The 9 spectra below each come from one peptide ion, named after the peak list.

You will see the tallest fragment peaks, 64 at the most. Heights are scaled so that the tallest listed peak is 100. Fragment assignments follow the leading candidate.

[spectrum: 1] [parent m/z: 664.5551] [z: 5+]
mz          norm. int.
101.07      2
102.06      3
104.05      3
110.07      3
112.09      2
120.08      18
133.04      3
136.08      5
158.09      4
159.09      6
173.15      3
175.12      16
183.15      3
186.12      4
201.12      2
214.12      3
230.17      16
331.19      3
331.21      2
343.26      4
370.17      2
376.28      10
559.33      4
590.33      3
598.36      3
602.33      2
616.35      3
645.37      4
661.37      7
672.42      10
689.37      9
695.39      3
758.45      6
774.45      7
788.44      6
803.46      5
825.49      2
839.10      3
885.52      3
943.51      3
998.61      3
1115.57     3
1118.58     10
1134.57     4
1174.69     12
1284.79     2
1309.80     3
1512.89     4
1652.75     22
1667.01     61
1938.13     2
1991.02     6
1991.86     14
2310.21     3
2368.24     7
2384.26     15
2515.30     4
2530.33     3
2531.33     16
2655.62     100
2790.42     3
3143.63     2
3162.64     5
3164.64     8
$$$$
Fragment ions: y13 = 1667.01, b12 = 1652.75, immonium F = 120.08, y1 = 175.12, y21 = 2531.33, intact tag = 230.17, y20 = 2384.26, b3 = 689.37, a3 = 661.37, immonium W = 159.09, b4 = 788.44, y1-NH3 = 158.09, b1 = 343.26, y23 = 2790.42, y9 = 943.51, immonium E = 102.06, y19-NH3 = 2310.21, immonium M = 104.05, immonium C(cam) = 133.04, y15 = 1938.13, y13-NH3++ = 825.49, y6 = 602.33, immonium R-NH3 = 112.09
Top hit: (+229.16)-LWC(+57.02)VFGC(+57.02)GGDRDPIK(+229.16)RPLMGAVAER
Confidence: 90%
Modified residues: a TMT 6/10/11-plex tag on the N-terminus, carbamidomethylation on C3, carbamidomethylation on C7 and a TMT 6/10/11-plex tag on K15 | Elemental formula: C140[13C]8H238N40[15N]2O38S3 | Monoisotopic mass: 3317.7353 Da

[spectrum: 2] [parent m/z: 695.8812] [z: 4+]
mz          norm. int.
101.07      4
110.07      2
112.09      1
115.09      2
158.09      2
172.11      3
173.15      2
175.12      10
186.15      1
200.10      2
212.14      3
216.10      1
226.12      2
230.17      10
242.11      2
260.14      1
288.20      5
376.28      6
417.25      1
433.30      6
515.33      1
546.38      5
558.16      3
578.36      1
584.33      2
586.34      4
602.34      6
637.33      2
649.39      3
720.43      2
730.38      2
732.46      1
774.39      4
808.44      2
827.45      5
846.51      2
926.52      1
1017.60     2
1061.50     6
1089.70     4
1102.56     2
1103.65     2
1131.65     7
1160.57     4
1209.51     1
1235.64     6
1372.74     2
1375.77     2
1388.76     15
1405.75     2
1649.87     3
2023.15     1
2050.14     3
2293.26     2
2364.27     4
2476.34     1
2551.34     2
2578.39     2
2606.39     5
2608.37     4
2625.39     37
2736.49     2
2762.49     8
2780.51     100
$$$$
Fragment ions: p = 2780.51, intact tag = 230.17, y1 = 175.12, b6 = 1131.65, b18 = 2606.39, b16 = 2364.27, y13 = 1649.87, y6 = 730.38, b8 = 1375.77, b5 = 1017.60, y17 = 2293.26, y11 = 1405.75, a18 = 2578.39, a6 = 1103.65, y1-NH3 = 158.09, immonium R-NH3 = 112.09, y3 = 417.25
Top hit: (+229.16)-EEATK(+229.16)NPFSSSGK(+229.16)PSEIER
Confidence: 90%
Modified residues: a TMT 6/10/11-plex tag on the N-terminus, a TMT 6/10/11-plex tag on K5 and a TMT 6/10/11-plex tag on K13 | Elemental formula: C112[13C]12H201N28[15N]3O40 | Monoisotopic mass: 2779.4961 Da

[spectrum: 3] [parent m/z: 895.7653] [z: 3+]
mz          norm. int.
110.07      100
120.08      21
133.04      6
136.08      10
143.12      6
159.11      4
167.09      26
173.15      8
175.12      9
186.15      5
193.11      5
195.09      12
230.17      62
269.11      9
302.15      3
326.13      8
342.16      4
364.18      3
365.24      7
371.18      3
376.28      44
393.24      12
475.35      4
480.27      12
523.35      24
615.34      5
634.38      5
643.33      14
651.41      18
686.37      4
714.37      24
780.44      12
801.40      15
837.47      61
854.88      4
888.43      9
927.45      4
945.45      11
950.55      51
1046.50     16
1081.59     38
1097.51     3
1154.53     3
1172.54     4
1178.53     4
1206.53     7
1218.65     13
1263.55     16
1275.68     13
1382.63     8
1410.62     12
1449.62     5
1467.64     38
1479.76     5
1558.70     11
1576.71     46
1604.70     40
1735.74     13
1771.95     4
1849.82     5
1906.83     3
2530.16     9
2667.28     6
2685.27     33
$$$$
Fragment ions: immonium H = 110.07, intact tag = 230.17, y5 = 837.47, y6 = 950.55, a13 = 1576.71, y1 = 376.28, b13 = 1604.70, b12 = 1467.64, y7 = 1081.59, int GH-CO = 167.09, y2 = 523.35, b4 = 714.37, immonium F = 120.08, y3 = 651.41, b8 = 1046.50, b10 = 1263.55, b5 = 801.40, b3 = 643.33, y8 = 1218.65, b14 = 1735.74, y9 = 1275.68, b1 = 393.24, b11 = 1410.62, y4 = 780.44, b2 = 480.27, int GH = 195.09, b7 = 945.45, immonium Y = 136.08, b6 = 888.43, int HM = 269.11, int GHM = 326.13, a11 = 1382.63, a1 = 365.24, b9 = 1206.53, immonium C(cam) = 133.04, y3-NH3 = 634.38, a3 = 615.34, b12-H2O = 1449.62, y11 = 1479.76, b7-H2O = 927.45, a9 = 1178.53, int FGH = 342.16, a4 = 686.37, int MLG = 302.15
Top hit: (+229.16)-YSYASSGTC(+57.02)GFGHMLGEQFK(+229.16)
Confidence: 99%
Modified residues: a TMT 6/10/11-plex tag on the N-terminus, carbamidomethylation on C9 and a TMT 6/10/11-plex tag on K20 | Elemental formula: C114[13C]8H179N27[15N]2O35S2 | Monoisotopic mass: 2684.2769 Da

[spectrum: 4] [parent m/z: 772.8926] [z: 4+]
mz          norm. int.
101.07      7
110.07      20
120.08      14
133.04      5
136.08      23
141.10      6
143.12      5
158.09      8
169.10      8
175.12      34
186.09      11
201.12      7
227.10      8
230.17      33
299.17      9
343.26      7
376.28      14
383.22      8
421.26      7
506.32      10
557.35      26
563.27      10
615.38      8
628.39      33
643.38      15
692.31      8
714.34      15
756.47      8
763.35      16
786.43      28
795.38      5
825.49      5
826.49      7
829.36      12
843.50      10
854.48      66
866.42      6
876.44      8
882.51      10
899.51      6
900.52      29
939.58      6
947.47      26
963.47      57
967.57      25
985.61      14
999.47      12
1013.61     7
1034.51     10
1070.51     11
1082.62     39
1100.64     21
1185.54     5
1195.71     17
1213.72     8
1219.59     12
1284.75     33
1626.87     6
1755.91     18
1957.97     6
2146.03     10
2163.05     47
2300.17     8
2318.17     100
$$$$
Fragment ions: b8-H2O = 1082.62, y1 = 175.12, intact tag = 230.17, b10 = 1284.75, b6 = 900.52, immonium Y = 136.08, b8 = 1100.64, immonium H = 110.07, b9-H2O = 1195.71, b3 = 643.38, y6 = 714.34, a7 = 985.61, y9 = 999.47, y7 = 829.36, y10 = 1070.51, b5 = 843.50, b6-H2O = 882.51, b2 = 506.32, b9 = 1213.72, y3 = 383.22, y1-NH3 = 158.09, b4 = 756.47, a3 = 615.38, b7 = 1013.61, b5-H2O = 825.49, y11 = 1185.54, immonium C(cam) = 133.04
Top hit: (+229.16)-YLHLSGISLAISTSAC(+57.02)DAGLDAMEHAR
Confidence: 98%
Modified residues: a TMT 6/10/11-plex tag on the N-terminus and carbamidomethylation on C16 | Elemental formula: C129[13C]4H215N36[15N]O43S2 | Monoisotopic mass: 3087.5320 Da

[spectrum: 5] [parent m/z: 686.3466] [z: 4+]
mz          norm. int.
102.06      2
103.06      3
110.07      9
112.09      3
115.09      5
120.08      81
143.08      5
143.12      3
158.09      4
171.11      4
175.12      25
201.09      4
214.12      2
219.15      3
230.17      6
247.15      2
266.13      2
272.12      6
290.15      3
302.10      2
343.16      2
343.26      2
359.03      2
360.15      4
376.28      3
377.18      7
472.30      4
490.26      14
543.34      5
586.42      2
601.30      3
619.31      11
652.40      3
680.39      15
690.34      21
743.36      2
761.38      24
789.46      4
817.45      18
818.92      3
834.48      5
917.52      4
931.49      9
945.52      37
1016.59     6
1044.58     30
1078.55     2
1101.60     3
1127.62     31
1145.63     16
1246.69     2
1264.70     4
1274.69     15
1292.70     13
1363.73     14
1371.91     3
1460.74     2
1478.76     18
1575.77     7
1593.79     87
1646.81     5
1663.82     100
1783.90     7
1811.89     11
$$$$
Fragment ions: b12 = 1593.79, immonium F = 120.08, b6 = 945.52, b8-H2O = 1127.62, b7 = 1044.58, y1 = 175.12, y7 = 761.38, y6 = 690.34, b11 = 1478.76, b5 = 817.45, b8 = 1145.63, b4 = 680.39, b9-H2O = 1274.69, b10 = 1363.73, y4 = 490.26, b9 = 1292.70, y5 = 619.31, b14 = 1811.89, y9 = 931.49, immonium H = 110.07, b12-H2O = 1575.77, y3 = 377.18, a14 = 1783.90, intact tag = 230.17, a7 = 1016.59, b13-H2O = 1646.81, int AA = 143.08, int AA-CO = 115.09, b3 = 543.34, int EA = 201.09, a5 = 789.46, a6 = 917.52, y1-NH3 = 158.09, a9 = 1264.70, b2 = 472.30, y3-NH3 = 360.15, int VA = 171.11, y2 = 290.15, int VA-CO = 143.12, a4 = 652.40, immonium R-NH3 = 112.09, int FV-CO = 219.15, y5-H2O = 601.30, b11-H2O = 1460.74, int AAA = 214.12, y10 = 1078.55, int ADD = 302.10, b1 = 343.26, int FV = 247.15, int HQ = 266.13, int AAAE = 343.16, immonium E = 102.06
Top hit: (+229.16)-LEAHHQVTFADDAFVAAAELSDR
Confidence: 99%
Modified residues: a TMT 6/10/11-plex tag on the N-terminus | Elemental formula: C118[13C]4H185N32[15N]O39 | Monoisotopic mass: 2741.3612 Da

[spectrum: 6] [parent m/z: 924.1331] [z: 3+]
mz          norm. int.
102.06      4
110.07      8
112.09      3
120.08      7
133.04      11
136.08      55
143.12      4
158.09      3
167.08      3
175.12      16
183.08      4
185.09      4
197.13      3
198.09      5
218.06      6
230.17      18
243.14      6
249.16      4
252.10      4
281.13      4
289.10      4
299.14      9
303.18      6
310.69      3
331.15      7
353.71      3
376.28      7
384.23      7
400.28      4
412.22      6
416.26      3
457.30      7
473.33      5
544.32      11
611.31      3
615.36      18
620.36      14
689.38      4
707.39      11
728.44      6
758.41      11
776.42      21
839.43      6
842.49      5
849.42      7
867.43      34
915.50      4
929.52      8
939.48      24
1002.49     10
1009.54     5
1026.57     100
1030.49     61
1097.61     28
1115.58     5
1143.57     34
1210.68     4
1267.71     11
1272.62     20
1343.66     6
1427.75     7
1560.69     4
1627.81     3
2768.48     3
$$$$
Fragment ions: y11 = 1026.57, b7 = 1030.49, immonium Y = 136.08, b6 = 867.43, b8 = 1143.57, y12 = 1097.61, b9 = 1272.62, y7 = 615.36, intact tag = 230.17, y1 = 175.12, b4 = 620.36, y14 = 1267.71, b5 = 707.39, immonium C(cam) = 133.04, y6 = 544.32, a7 = 1002.49, int PSN = 299.14, y10 = 929.52, b3 = 457.30, y15 = 1427.75, b6-H2O = 849.42, int C(+57.02)GL = 331.15, int C(+57.02)G = 218.06, int IE = 243.14, b10 = 1343.66, a6 = 839.43, y3 = 303.18, y8 = 728.44, int PSNI = 412.22, y11-NH3 = 1009.54, y9 = 842.49, a8 = 1115.58, int AC(+57.02)G = 289.10, int PSN-H2O = 281.13, b2 = 400.28, y13 = 1210.68, b5-H2O = 689.38, int PS = 185.09, immonium E = 102.06, y1-NH3 = 158.09, immonium R-NH3 = 112.09, y4 = 416.26, int PS-H2O = 167.08
Top hit: (+229.16)-GLGYSC(+57.02)YIEAC(+57.02)GLAPSNIAGALGAR
Confidence: 99%
Modified residues: a TMT 6/10/11-plex tag on the N-terminus, carbamidomethylation on C6 and carbamidomethylation on C11 | Elemental formula: C117[13C]4H193N32[15N]O37S2 | Monoisotopic mass: 2769.3781 Da

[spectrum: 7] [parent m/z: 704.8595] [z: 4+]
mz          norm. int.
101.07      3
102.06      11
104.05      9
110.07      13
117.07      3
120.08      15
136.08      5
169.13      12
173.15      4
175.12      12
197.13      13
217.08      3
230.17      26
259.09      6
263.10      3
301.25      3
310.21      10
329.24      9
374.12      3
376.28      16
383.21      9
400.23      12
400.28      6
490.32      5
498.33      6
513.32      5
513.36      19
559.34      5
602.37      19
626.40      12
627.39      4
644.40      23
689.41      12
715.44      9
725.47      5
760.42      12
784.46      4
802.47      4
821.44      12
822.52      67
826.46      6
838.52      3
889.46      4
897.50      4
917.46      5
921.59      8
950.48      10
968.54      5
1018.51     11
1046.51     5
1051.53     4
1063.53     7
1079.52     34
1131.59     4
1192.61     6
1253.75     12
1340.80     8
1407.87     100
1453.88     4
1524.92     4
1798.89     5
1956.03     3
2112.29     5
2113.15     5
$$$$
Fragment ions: intact tag = 230.17, b4 = 644.40, b3 = 513.36, y3 = 602.37, y1 = 376.28, immonium H = 110.07, y4 = 689.41, immonium E = 102.06, b5 = 715.44, b1 = 329.24, immonium M = 104.05, b2 = 400.28, y5 = 826.46, y7 = 968.54, y15 = 1798.89, b6-H2O = 784.46, b6 = 802.47, y6 = 897.50, a1 = 301.25
Top hit: (+229.16)-VALMASSEGGMDIEEVAAHSPEK(+229.16)
Confidence: 99%
Modified residues: a TMT 6/10/11-plex tag on the N-terminus and a TMT 6/10/11-plex tag on K23 | Elemental formula: C114[13C]8H200N28[15N]2O41S2 | Monoisotopic mass: 2815.4138 Da

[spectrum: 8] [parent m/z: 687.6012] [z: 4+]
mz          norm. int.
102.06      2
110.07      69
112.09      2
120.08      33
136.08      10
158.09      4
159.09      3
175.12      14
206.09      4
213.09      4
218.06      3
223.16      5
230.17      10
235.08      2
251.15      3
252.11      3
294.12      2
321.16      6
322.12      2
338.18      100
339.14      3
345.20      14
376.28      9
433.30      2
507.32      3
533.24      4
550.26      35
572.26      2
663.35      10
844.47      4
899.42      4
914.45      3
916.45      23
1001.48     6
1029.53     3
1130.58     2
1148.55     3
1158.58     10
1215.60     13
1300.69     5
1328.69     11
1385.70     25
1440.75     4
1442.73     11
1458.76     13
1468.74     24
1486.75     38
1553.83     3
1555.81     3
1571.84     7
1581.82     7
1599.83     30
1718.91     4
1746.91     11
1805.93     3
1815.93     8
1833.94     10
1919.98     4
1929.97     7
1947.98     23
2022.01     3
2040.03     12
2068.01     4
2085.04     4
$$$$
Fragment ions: y2 = 338.18, immonium H = 110.07, b11 = 1486.75, y4 = 550.26, immonium F = 120.08, b12 = 1599.83, b10 = 1385.70, b11-H2O = 1468.74, b5 = 916.45, b15 = 1947.98, y1 = 175.12, b1 = 345.20, b8 = 1215.60, a11 = 1458.76, b13 = 1746.91, b9 = 1328.69, b14 = 1833.94, y5 = 663.35, immonium Y = 136.08, intact tag = 230.17, b7 = 1158.58, b14-H2O = 1815.93, b15-H2O = 1929.97, a12 = 1571.84, b12-H2O = 1581.82, y8 = 1001.48, y2-NH3 = 321.16, int HI-CO = 223.16, a9 = 1300.69, y1-NH3 = 158.09, y4-NH3 = 533.24, b16-NH3 = 2068.01, int PD = 213.09, b16 = 2085.04, b5-NH3 = 899.42, a13 = 1718.91, a15 = 1919.98, immonium W = 159.09, int HI = 251.15, b6 = 1029.53, y7 = 914.45, y9 = 1148.55, int SNH = 339.14, a14 = 1805.93, int NH = 252.11, immonium E = 102.06, int WRND = 572.26, a7 = 1130.58, immonium R-NH3 = 112.09
Top hit: (+229.16)-DWRNDIEGLGTLFSNHIPDYR
Confidence: 99%
Modified residues: a TMT 6/10/11-plex tag on the N-terminus | Elemental formula: C120[13C]4H184N33[15N]O37 | Monoisotopic mass: 2746.3666 Da

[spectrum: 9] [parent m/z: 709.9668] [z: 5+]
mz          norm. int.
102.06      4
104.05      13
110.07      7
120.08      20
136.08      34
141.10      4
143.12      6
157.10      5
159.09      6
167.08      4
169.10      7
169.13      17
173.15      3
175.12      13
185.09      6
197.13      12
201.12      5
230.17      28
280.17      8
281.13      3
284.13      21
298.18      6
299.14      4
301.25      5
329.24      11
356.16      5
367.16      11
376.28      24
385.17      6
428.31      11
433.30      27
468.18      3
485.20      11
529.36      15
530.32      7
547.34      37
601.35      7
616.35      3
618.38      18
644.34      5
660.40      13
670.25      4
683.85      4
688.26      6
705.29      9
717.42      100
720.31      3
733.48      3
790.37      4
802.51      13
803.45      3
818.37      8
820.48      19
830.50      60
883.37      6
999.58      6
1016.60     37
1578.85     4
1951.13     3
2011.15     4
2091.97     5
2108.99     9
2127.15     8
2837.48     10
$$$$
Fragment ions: b5 = 717.42, b6 = 830.50, y3 = 547.34, y8 = 1016.60, immonium Y = 136.08, intact tag = 230.17, y2 = 433.30, y1 = 376.28, int PAD = 284.13, immonium F = 120.08, y6 = 820.48, y4 = 618.38, int PV-CO = 169.13, b3 = 529.36, a6 = 802.51, b4 = 660.40, immonium M = 104.05, int PV = 197.13, b1 = 329.24, int PSNGE = 485.20, b2 = 428.31, int IPS-H2O = 280.17, y4-NH3 = 601.35, int PA = 169.10, y3-NH3 = 530.32, int IPS = 298.18, int PADT = 385.17, int PS = 185.09, y8-NH3 = 999.58, a1 = 301.25, int PS-CO = 157.10, int VT = 201.12, int PSNG = 356.16, immonium E = 102.06, int PSN = 299.14, int PS-H2O = 167.08, int PA-CO = 141.10, y6-NH3 = 803.45, int PSN-H2O = 281.13
Top hit: (+229.16)-VVTMGIPSNGEYGIPADTMFGYPVTTANGK(+229.16)
Confidence: 90%
Modified residues: a TMT 6/10/11-plex tag on the N-terminus and a TMT 6/10/11-plex tag on K30 | Elemental formula: C153[13C]8H251N35[15N]2O48S2 | Monoisotopic mass: 3544.7988 Da

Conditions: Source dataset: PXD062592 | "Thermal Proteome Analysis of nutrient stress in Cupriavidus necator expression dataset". This one is from Cupriavidus necator H16. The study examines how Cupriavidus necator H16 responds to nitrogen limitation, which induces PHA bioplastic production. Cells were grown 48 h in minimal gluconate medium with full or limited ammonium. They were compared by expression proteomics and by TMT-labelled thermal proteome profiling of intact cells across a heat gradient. Digestion protease: trypsin. Instrument | Q Exactive. The peak lists were processed by MaxQuant, which moves fragments of known charge to their 1+ m/z.